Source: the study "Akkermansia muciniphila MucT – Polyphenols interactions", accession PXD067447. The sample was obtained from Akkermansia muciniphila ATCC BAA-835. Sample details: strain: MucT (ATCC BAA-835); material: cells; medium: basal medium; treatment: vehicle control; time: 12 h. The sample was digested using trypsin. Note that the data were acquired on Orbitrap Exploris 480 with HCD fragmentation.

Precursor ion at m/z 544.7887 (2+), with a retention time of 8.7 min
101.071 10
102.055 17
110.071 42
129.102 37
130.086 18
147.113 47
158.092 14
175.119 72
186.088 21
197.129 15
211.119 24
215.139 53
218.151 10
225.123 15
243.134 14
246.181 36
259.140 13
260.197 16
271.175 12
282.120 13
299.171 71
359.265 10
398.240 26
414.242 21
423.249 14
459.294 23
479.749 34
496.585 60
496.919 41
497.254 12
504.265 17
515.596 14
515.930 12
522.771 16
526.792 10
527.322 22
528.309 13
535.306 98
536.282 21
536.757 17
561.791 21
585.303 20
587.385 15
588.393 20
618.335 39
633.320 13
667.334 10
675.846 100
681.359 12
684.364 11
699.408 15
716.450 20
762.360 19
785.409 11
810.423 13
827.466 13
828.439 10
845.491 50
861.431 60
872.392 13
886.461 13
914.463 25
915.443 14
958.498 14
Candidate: ARVEEVTER
Confidence: 0.99
Chemical formula: C44H77N15O17 | Monoisotopic mass: 1087.5622 Da | Error: +0.6 ppm | Intensity explained: 21% | Bond coverage: 7 of 8 | From protein: Ribonuclease R (rnr, B2UQL2) | Protein positions: 152-160 | Observed mass: 1087.563 Da | Residues whose order the peaks leave open: A1-R2
Annotation: 175.119 (y1), 633.320 (y5), 762.360 (y6), 861.431 (y7), 585.303 (b5), 684.364 (b6), 785.409 (b7), 914.463 (b8), 158.092 (y1-NH3), 211.119 (b2-NH3), 667.334 (b6-NH3), 886.461 (a8), 536.282 (prec-NH3^2), 102.055 (immonium E)